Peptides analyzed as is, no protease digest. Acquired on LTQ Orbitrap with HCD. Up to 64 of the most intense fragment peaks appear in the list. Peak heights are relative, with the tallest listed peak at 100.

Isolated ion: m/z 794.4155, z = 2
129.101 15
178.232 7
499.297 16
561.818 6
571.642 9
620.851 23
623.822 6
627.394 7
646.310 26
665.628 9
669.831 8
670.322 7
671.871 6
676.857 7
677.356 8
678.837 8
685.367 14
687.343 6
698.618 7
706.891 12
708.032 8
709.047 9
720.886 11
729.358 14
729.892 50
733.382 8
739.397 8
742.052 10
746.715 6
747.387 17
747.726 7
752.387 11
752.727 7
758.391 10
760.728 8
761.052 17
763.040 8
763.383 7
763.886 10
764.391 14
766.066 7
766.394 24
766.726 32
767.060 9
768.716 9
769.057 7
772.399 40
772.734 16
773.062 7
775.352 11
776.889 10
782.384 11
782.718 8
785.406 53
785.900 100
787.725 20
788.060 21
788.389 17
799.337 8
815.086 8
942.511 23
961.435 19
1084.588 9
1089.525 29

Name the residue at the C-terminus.
E (glutamate).

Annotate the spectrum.
785.90 -> precursor-NH3²⁺, 785.41 -> precursor-H2O²⁺, 1089.53 -> y9, 646.31 -> y6, 620.85 -> b10²⁺, 942.51 -> b7, 961.44 -> y8, 499.30 -> b4, 729.36 -> y12-NH3²⁺, 685.37 -> b11²⁺, 775.35 -> y7, 720.89 -> b12²⁺, 1084.59 -> b9, 677.36 -> b11-NH3²⁺ iso1, 678.84 -> y11-NH3²⁺, 676.86 -> b11-NH3²⁺, 627.39 -> b5, 687.34 -> y11²⁺

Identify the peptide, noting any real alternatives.
ITQRKWEAAREAE
Certainty: almost certain, 99%

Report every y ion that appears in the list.
y6, y7, y8, y9 and y11.

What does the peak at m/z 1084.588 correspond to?
That peak, m/z 1084.588, is b9: the first 9 residues (ITQRKWEAA), charge 1+.

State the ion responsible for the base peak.
The peak at m/z 785.900 belongs to precursor-NH3²⁺, i.e. the whole peptide after loss of ammonia.